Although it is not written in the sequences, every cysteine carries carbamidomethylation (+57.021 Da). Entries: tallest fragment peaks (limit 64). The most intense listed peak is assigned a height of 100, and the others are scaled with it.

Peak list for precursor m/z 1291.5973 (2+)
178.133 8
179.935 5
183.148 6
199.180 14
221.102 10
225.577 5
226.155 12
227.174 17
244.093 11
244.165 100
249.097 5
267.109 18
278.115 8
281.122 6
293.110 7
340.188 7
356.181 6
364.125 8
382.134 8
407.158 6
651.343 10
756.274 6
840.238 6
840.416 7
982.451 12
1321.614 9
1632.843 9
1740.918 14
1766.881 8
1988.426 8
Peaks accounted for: 244.17 -> y2; 227.17 -> b2; 651.34 -> b6; 982.45 -> b9; 1321.61 -> b12; 226.16 -> y2-H2O; 199.18 -> a2; 244.09 -> internal NE; 249.10 -> internal EH-H2O; 267.11 -> internal EH; 278.12 -> internal YN; 293.11 -> internal EY; 364.13 -> internal HED-H2O; 382.13 -> internal HED
Proposed sequence: IIASEHEDSPLEYNEYAVYDPK, low

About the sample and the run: Digestion: trypsin. Fragmentation mode: HCD.